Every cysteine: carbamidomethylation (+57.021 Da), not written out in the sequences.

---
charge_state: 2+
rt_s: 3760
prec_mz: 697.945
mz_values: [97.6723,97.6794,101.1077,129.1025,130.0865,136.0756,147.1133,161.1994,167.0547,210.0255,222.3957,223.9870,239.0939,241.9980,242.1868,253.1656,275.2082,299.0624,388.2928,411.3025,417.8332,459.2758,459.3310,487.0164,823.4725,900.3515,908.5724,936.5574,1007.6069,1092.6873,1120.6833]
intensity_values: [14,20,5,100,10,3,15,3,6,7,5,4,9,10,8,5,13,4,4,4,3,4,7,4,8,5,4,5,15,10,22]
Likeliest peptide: LRAPIGSQIALKK [0.90]
Elemental formula: C63H115N19O16; Calculated monoisotopic mass: 1393.8769 Da; Backbone bonds with an ion: 5 of 12; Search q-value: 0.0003; Measured neutral mass: 1393.875 Da; Order not shown by the fragments: L1-Q8
Assignments: Imm-K 101.1077, y1-18 129.1025, y1-17 130.0865, y1 147.1133, b2-17 253.1656, y2 275.2082, y3 388.2928, y4 459.3310, b8 823.4725, a9 908.5724, b9 936.5574, b10 1007.6069, a11 1092.6873, b11 1120.6833

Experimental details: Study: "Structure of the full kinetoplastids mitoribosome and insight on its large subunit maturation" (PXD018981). Organisms in this study: Leishmania tarentolae and Trypanosoma cruzi cruzi. Enzymatic digestion was performed using trypsin. Measured on Q Exactive (HCD).